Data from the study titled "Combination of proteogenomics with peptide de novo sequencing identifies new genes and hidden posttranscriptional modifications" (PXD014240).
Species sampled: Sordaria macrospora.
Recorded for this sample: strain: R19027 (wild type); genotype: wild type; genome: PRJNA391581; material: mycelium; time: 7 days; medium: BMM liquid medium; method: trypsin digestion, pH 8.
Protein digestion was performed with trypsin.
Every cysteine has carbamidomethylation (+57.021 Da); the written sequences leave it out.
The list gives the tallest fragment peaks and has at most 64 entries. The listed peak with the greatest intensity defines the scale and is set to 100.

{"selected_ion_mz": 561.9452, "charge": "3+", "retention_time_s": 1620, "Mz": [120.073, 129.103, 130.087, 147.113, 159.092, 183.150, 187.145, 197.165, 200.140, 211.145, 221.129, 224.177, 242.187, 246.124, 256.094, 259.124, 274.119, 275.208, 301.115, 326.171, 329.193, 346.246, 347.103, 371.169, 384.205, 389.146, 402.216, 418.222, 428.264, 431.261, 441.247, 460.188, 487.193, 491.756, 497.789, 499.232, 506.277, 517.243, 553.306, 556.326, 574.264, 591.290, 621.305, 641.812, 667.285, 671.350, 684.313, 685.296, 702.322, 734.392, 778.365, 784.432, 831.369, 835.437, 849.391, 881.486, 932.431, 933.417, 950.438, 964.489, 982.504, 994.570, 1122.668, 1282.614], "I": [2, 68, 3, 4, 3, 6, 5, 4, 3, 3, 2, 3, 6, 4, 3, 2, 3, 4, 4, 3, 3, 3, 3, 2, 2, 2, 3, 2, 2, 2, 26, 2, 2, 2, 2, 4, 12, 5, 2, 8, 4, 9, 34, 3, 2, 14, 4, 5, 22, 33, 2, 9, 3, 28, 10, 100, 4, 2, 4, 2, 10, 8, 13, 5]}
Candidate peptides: {"KSWN[+0.9840]GQFTIDCAKK": "near certain, 99%"}
Mods: deamidation on N4 | Chemical formula: C74H114N20O23S | Monoisotopic mass: 1682.8086 Da | Precursor mass error: +3.0 ppm | Backbone bonds with an ion: 12 of 13 | Source protein: Peptidase A1 domain-containing protein (SMACR_03712, A0A8S8ZYK3)
Matched peaks: 129.103 (y1-18); 621.305 (y5); 734.392 (y6); 835.437 (y7); 702.322 (b6); 506.277 (y4); 982.504 (y8); 849.391 (b7); 517.243 (b4); 685.296 (b6-17); 1282.614 (y11); 950.438 (b8); 932.431 (b8-18); 147.113 (y1); 301.115 (int. N[+0.9840]GQ); 684.313 (b6-18); 499.232 (b4-18); 574.264 (b5); 275.208 (y2); 246.124 (int. SW-28); 274.119 (int. SW); 200.140 (int. AK); 346.246 (y3); 130.087 (y1-17); 159.092 (imm W); 347.103 (int. DCA); 641.812 (y11^2); 402.216 (b3); 933.417 (b8-17); 389.146 (int. SWN[+0.9840]); 778.365 (y13^2); 964.489 (y8-18); 487.193 (int. WN[+0.9840]GQ); 418.222 (y7^2); 384.205 (b3-18); 259.124 (b4^2); 491.756 (y8^2); 460.188 (int. IDCA)